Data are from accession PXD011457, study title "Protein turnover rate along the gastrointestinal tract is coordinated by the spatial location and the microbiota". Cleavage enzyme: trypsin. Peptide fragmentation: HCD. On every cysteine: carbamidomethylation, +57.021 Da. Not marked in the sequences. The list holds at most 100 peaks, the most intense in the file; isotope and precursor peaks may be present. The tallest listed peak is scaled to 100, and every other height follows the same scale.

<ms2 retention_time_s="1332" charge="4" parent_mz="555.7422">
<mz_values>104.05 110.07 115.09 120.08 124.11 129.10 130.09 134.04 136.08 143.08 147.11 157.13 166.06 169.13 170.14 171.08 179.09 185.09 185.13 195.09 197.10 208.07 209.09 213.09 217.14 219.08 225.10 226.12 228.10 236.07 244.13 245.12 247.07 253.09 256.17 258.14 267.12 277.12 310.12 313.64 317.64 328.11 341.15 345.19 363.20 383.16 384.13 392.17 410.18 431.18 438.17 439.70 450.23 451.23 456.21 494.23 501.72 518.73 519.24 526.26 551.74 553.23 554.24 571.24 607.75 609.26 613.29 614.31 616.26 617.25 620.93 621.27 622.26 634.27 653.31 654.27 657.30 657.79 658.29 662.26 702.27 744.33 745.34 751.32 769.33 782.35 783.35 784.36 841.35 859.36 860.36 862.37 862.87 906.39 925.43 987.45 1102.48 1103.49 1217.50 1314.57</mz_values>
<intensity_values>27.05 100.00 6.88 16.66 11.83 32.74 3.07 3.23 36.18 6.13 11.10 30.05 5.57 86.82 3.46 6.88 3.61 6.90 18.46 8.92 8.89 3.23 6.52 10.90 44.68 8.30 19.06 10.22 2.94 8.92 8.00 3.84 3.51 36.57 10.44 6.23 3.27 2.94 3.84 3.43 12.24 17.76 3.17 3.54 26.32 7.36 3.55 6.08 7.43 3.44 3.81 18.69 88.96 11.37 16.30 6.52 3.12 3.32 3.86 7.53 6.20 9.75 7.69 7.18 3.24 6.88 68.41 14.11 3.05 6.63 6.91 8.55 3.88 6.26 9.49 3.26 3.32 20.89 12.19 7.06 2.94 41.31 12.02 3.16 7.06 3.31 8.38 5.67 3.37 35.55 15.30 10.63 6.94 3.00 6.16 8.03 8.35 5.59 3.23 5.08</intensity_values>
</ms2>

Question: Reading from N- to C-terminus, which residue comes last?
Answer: The residue is serine (S).

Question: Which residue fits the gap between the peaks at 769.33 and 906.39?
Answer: The gap amounts to 137.06; the matching residue is histidine (H) at residue mass 137.06.

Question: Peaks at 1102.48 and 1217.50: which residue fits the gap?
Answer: That is a gap of 115.02, so it matches aspartate (D) (residue mass 115.03).

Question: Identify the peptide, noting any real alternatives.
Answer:
#1 LMDHGQSHPDDKDMYSTRS | almost certain, 99%

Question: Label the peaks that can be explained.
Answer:
363.20	y3
450.23	y4
613.29	y5
744.33	y6
859.36	y7
987.45	y8
494.23	y8(2+)
1102.48	y9
551.74	y9(2+)
1217.50	y10
609.26	y10(2+)
1314.57	y11
657.79	y11(2+)
862.37	y15(2+)
620.93	y16(3+)
769.33	b7
906.39	b8
617.25	b11(2+)
245.12	y2-NH3
345.19	y3-H2O
841.35	y7-H2O
751.32	b7-H2O
217.14	a2
185.09	int(PD-CO)
195.09	int(HG)
197.10	int(SH-CO)
213.09	int(PD)
219.08	int(MD-CO)
225.10	int(SH)
244.13	int(DK)
247.07	int(MD)
253.09	int(DH)
310.12	int(DHG)
328.11	int(PDD)
384.13	int(MDH)
410.18	int(HGQS)
438.17	int(DHGQ)
456.21	int(PDDK)
571.24	int(PDDKD)
702.27	int(PDDKDM)
104.05	immonium M
110.07	immonium H
136.08	immonium Y
451.23	y4 iso1
621.27	y16(3+) iso1
658.29	y11(2+) iso1
745.34	y6 iso1
860.36	y7 iso1
862.87	y15(2+) iso1
1103.49	y9 iso1

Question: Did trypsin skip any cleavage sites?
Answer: 2 (after K12 and R18).

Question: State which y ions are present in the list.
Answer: y3, y4, y5, y6, y7, y8, y9, y10, y11, y15 and y16.

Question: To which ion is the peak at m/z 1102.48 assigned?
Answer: Peak at m/z 1102.48, assigned y9: the last 9 residues (DKDMYSTRS), charge 1+.